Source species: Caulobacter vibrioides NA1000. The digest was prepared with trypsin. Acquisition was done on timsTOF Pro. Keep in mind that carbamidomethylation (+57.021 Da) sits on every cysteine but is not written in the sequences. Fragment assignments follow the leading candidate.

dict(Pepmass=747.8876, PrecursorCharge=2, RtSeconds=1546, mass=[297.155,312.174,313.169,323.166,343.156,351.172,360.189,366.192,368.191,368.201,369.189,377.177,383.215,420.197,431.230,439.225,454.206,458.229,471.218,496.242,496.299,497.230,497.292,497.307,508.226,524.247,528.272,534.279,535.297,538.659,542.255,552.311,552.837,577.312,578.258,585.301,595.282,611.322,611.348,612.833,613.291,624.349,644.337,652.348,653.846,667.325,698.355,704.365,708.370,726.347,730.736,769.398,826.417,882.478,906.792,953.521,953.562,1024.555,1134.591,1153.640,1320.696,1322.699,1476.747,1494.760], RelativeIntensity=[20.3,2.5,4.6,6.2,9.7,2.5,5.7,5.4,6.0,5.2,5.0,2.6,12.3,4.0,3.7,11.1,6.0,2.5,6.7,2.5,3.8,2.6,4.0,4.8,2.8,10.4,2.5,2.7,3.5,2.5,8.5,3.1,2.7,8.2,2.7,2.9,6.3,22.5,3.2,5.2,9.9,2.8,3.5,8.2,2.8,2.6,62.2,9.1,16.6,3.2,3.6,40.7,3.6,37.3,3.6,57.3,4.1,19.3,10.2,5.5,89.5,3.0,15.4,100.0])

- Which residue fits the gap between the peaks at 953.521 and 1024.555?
  The distance between the peaks is 71.034, which fits the residue mass of alanine (A), 71.037.

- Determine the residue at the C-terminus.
  Arginine (R).

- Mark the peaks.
  312.17 y2 +HR
383.22 y3 +A
496.30 y4 +I
611.32 y5 +D
698.36 y6 +S
769.40 y7 +A
882.48 y8 +L
953.52 y9 +A
1024.56 y10 +A
1320.70 y13 +PAQ
704.37 y14++ +S
343.16 b4
471.22 b5 +Q
542.26 b6 +A
613.29 b7 +A
366.19 y3-NH3
1134.59 y11-H2O
652.35 y13-NH3++
524.25 b6-H2O
595.28 b7-H2O
708.37 b8-H2O
585.30 a7
1494.76 prec
297.16 internal-PAQ
368.19 internal-PAQA
439.23 internal-PAQAA
552.31 internal-PAQAAL

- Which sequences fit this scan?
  {"SSPAQAALASDIAHR": "firm"}